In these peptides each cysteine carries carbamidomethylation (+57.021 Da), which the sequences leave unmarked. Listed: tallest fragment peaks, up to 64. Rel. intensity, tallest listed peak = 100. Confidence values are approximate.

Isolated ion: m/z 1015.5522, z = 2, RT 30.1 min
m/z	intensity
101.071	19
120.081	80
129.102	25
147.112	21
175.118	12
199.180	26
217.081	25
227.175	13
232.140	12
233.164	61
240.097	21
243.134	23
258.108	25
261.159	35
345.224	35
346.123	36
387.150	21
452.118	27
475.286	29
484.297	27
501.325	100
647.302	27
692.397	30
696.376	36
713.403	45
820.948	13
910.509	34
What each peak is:
175.118  y1
232.140  y2
501.325  y4
713.403  y6
692.397  y12(2+)
820.948  y14(2+)
261.159  b2
647.302  b5
484.297  y4-17
696.376  y6-17
910.509  y8-17
233.164  a2
240.097  EQ-18 internal
243.134  LE internal
258.108  EQ internal
387.150  EQE internal
101.071  imm(Q)
120.081  imm(F)
Best candidate: FLEQELETITIPDLRGR (90%)
Mods: none
Molecular formula: C90H148N24O29
Precursor error: +2.7 ppm
Intensity explained: 72%
Backbone bonds with an ion: 7 of 16
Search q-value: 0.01
Protein match: Phospholipid transfer protein (PLTP, F7CR03)
Organism: Equus caballus
Precursor neutral mass: 2029.090 Da

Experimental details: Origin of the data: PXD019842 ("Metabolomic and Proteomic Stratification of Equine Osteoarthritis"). Origin (species): Equus caballus. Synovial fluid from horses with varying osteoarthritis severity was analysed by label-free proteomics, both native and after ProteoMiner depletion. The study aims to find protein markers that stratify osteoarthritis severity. Recorded for this sample: material: synovial fluid; extract: ProteoMiner depleted. Enzyme: trypsin. Mass spectrometer: Q Exactive.